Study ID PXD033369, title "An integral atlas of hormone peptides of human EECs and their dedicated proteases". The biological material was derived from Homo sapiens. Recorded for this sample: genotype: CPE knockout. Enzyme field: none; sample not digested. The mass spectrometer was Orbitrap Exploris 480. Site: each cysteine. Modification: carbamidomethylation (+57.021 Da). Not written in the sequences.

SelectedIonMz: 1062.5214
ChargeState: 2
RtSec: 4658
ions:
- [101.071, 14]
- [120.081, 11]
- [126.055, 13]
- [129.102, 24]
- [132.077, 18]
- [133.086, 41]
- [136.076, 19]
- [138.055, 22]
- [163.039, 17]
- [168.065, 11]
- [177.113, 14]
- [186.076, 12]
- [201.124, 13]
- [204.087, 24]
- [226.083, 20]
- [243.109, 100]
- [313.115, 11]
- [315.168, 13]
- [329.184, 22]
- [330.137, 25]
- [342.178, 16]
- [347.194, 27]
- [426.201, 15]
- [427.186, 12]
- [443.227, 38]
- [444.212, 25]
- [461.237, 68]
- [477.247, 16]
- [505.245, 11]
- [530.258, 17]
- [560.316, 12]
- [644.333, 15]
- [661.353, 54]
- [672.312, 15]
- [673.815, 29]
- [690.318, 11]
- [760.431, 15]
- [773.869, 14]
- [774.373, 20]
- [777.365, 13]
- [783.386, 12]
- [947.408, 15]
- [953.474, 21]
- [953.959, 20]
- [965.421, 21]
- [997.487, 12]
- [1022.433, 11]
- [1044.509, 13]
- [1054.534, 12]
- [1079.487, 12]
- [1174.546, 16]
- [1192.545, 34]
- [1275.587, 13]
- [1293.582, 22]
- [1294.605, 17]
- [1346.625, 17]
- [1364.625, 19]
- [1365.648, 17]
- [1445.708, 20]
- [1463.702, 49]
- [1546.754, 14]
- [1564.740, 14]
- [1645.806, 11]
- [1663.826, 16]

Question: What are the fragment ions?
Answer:
internal NQ	243.109
y4	461.237
y6	661.353
b18	1463.702
y4-18	443.227
b15	1192.545
y3	347.194
y4-17	444.212
b16	1293.582
y3-18	329.184
b12	965.421
b18-18	1445.708
b17	1364.625
immonium Y	136.076
b17-18	1346.625
b20	1663.826
b15-18	1174.546
b5	342.178
a6	477.247
y7	760.431
b12-18	947.408
b9-18	672.312
y6-17	644.333
b19-18	1546.754
b19	1564.740
immonium Q	101.071
b10	777.365
b16-18	1275.587
internal TVN	315.168
y2-18	201.124
b13	1022.433
b6	505.245
b20-18	1645.806
b9	690.318

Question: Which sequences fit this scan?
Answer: GLGGGYGGASGMGGITAVTVNQSL
Match confidence: firm, 99%

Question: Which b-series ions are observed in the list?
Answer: b5, b6, b9, b10, b12, b13, b15, b16, b17, b18, b19 and b20.